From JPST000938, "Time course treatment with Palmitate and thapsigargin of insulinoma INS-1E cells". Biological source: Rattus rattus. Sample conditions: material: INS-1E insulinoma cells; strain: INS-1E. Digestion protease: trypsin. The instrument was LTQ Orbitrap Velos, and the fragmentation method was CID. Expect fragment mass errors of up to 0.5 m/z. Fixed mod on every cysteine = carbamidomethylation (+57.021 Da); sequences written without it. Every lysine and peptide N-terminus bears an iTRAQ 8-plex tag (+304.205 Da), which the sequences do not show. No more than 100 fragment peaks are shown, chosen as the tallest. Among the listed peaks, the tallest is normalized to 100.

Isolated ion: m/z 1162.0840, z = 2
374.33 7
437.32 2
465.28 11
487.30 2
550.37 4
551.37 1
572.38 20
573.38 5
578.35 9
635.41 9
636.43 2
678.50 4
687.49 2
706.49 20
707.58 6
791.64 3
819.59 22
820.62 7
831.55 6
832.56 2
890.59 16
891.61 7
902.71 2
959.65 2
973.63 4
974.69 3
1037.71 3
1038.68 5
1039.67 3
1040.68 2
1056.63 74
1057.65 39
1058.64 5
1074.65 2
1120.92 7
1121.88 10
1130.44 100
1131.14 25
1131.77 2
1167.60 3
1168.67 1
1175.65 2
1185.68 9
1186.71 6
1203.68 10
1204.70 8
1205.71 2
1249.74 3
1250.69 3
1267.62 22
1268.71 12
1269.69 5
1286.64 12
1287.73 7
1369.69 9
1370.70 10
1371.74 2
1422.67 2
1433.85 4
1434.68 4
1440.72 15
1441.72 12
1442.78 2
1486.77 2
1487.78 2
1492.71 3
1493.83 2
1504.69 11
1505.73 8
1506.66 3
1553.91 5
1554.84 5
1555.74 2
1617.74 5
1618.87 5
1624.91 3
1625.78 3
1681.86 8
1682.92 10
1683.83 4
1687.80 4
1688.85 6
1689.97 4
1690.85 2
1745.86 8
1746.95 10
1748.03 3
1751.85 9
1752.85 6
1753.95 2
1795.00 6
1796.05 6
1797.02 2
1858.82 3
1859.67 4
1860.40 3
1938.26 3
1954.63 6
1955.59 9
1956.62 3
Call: CIGAIAM[Oxidation]TEPGAGSDLQGVR
Confidence: 0.99
Calculated mass: 2322.1615 Da; Precursor mass error: -3.5 ppm; Intensity explained: 53%; Source protein: Long-chain specific acyl-CoA dehydrogenase, mitochondrial (Acadl, P15650); Neutral mass: 2322.153 Da; Order taken from the database: G11-A12, G13-S14, L16-R20
Fragment ions:
437.32,a1
465.28,b1
550.37,a2
572.38,y5
573.38,y5 13C
578.35,b2
635.41,b3
636.43,b3 13C
678.50,a4
687.49,y6
706.49,b4
707.58,b4 13C
791.64,a5
819.59,b5
820.62,b5 13C
831.55,y8
832.56,y8 13C
890.59,b6
891.61,b6 13C
959.65,y10
1037.71,b7
1056.63,y11
1057.65,y11 13C
1167.60,y12-H2O
1185.68,y12
1186.71,y12 13C
1249.74,b9-H2O
1250.69,b9-NH3
1267.62,b9
1286.64,y13
1287.73,y13 13C
1433.85,y14
1434.68,y14 13C
1486.77,y15-H2O
1492.71,b12
1493.83,b12 13C
1504.69,y15
1505.73,y15 13C
1617.74,y16
1688.85,y17
1689.97,y17 13C
1745.86,y18
1746.95,y18 13C
1751.85,b15
1752.85,b15 13C